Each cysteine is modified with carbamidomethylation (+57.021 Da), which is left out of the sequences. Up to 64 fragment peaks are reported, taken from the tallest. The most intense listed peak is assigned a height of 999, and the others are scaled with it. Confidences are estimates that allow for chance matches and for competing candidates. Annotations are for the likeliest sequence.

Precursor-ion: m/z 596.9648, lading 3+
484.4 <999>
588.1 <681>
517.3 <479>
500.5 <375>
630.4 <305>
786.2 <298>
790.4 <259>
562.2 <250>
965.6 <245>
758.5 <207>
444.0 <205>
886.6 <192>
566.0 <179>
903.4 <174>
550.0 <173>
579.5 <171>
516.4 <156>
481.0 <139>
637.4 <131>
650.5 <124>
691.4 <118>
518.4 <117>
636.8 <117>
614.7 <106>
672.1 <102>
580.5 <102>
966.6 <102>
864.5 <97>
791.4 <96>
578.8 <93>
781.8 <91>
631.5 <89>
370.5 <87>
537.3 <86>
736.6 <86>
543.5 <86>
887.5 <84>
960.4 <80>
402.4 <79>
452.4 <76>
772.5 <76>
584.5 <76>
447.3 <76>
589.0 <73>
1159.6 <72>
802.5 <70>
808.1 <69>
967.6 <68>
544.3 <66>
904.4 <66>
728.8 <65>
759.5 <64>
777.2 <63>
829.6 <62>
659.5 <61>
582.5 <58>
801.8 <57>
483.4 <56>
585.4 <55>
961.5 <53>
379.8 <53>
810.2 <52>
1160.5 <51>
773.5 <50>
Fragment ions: y3 +NLR at 402.4; y4 +D at 517.3; y5 +I at 630.4; y6 +Q at 758.5; y6 2+ at 379.8; y7 +A at 829.6; y8 +G at 886.6; y8 2+ at 444.0; y9 2+ +I at 500.5; y10 2+ +V at 550.0; y11 2+ +E at 614.7; y14 2+ +EDV at 786.2; b5 at 562.2; b6 +E at 691.4; b7 +V at 790.4; b8 +I at 903.4; b8 2+ at 452.4; b9 +G at 960.4; b9 2+ at 481.0; b10 2+ +A at 516.4; b11 +Q at 1159.6; b12 2+ +I at 636.8; b15 2+ +DNL at 808.1; b7-H2O at 772.5; y4 13C at 518.4; y5 13C at 631.5; y6 13C at 759.5; b7 13C at 791.4; y8 13C at 887.5; b8 13C at 904.4; b9 13C at 961.5; b11 13C at 1160.5
Proposed sequence: SMEDVEVIGAQIDNLR [confident]
Modified residues: none | Molecular formula: C74H125N21O28S | Bonds covered: 11 of 15 | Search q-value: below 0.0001 | Residues the ladder does not order: S1-M2, E3-V5, N14-L15

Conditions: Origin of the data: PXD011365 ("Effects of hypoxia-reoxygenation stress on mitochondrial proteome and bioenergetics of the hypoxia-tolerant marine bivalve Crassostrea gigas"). Organism of origin: Magallana gigas. Conditions of this sample: material: gill mitochondria; extract: phosphoprotein-enriched mitochondrial proteins. Digestion of the proteins employed trypsin. Low-resolution MS/MS; allow 0.5 m/z on fragment masses.